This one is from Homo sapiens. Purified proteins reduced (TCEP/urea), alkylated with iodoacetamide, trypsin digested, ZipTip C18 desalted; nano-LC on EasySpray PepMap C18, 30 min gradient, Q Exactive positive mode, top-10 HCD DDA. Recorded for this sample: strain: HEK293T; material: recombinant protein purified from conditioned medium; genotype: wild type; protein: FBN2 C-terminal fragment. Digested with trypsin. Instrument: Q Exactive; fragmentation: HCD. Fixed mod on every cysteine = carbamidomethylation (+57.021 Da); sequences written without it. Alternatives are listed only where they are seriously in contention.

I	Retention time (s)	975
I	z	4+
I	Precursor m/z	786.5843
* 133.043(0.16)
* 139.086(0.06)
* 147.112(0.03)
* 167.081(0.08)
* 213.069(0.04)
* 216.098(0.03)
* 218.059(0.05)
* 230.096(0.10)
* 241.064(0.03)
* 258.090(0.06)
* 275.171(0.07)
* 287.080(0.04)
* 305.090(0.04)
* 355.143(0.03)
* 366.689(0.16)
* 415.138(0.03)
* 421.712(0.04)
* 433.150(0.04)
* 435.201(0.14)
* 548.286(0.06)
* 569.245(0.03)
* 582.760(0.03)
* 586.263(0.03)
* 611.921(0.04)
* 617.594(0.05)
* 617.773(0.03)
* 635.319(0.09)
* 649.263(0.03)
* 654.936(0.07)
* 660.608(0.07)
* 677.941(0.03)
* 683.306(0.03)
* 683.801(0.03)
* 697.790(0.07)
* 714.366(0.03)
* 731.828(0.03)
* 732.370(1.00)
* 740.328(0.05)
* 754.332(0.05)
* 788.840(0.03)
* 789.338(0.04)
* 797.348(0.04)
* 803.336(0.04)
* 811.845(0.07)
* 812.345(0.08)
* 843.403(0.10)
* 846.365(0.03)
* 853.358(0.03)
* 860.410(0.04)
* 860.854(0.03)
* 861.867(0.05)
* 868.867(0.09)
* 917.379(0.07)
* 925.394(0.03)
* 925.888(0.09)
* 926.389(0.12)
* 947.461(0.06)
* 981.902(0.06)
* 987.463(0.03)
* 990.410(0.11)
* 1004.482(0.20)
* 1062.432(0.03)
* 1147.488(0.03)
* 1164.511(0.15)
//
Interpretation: CPPGFTQHHTACIDNNECGSQPSLCGAK
Match probability: 0.99
Chemical formula: C127H195N41O45S4 | Precursor error: -1.0 ppm | Backbone bonds with an ion: 18 of 27 | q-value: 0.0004 | Measured neutral mass: 3142.308 Da | Stretches of unproven order: C1-P2, G4-H8, H9-A11, S20-Q21, G26-A27
Matched peaks:
a1: 133.043
y1: 147.112
internal-SQ: 216.098
internal-CG: 218.059
a2: 230.096
b2: 258.090
y3: 275.171
internal-CGS-H2O: 287.080
internal-CGS: 305.090
b3: 355.143
y7^2: 366.689
y8-H2O^2: 421.712
internal-CGSQ: 433.150
y4: 435.201
y5: 548.286
y11^2: 582.760
internal-PSLCGA: 586.263
b16^3: 617.594
b11^2: 617.773
y6: 635.319
b17^3: 660.608
b12^2: 697.790
y7-H2O: 714.366
y7: 732.370
b13^2: 754.332
b14-NH3^2: 803.336
b14^2: 811.845
b14^2 isotope: 812.345
y8-NH3: 843.403
b15^2: 868.867
b16-NH3^2: 917.379
b8: 925.394
b16^2: 925.888
b16^2 isotope: 926.389
y9: 947.461
b17-NH3^2: 981.902
y10-NH3: 987.463
b17^2: 990.410
y10: 1004.482
y11-NH3: 1147.488
y11: 1164.511